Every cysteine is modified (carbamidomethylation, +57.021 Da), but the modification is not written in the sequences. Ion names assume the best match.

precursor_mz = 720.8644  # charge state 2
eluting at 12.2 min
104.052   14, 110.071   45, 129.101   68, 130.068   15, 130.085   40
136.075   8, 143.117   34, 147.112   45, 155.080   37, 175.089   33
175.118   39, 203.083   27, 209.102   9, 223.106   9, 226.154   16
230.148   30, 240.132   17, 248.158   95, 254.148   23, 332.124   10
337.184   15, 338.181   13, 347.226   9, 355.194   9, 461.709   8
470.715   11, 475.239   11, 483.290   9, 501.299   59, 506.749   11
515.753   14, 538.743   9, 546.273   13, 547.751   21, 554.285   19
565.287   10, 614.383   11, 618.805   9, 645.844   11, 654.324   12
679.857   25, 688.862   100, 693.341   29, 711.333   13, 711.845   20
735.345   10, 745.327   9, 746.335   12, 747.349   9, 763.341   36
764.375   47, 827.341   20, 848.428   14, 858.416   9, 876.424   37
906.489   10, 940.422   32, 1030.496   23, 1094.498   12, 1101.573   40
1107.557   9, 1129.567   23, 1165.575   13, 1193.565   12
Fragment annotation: 147.112 = y1 +K | 248.158 = y2 +T | 347.226 = y3 +V | 501.299 = y5 +PG | 614.383 = y6 +L | 827.341 = b7 | 940.422 = b8 +L | 470.715 = b8²⁺ | 1094.498 = b10 +PG | 547.751 = b10²⁺ | 1193.565 = b11 +V | 129.101 = y1-H2O | 130.085 = y1-NH3 | 230.148 = y2-H2O | 483.290 = y5-H2O | 763.341 = b7-CH4SO | 876.424 = b8-CH4SO | 461.709 = b8-H2O²⁺ | 1030.496 = b10-CH4SO | 538.743 = b10-H2O²⁺ | 1129.567 = b11-CH4SO | 1165.575 = a11 | 688.862 = precursor-CH4SO²⁺ | 254.148 = PGV internal | 355.194 = PGVT internal | 104.052 = immonium M | 110.071 = immonium H
Shortlist: {"EM(ox)AHRGELPGVTK": 0.85}
Elemental formula: C60H101N19O20S
Bonds covered: 5 of 12
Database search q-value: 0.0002
Source protein: Small ribosomal subunit protein uS14B (rpsZ, P66417)
Location: 46-58
Protein's organism: Streptomyces coelicolor
Neutral mass: 1439.714 Da

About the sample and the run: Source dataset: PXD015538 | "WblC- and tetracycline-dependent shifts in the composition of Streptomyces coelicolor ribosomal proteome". Organism: Streptomyces coelicolor A3(2). Sample conditions: strain: A3(2); material: 70S ribosome fraction; genotype: wild type; treatment: untreated. Digestion enzyme: trypsin. The fragmentation method was HCD, and the measurements were made on Q Exactive.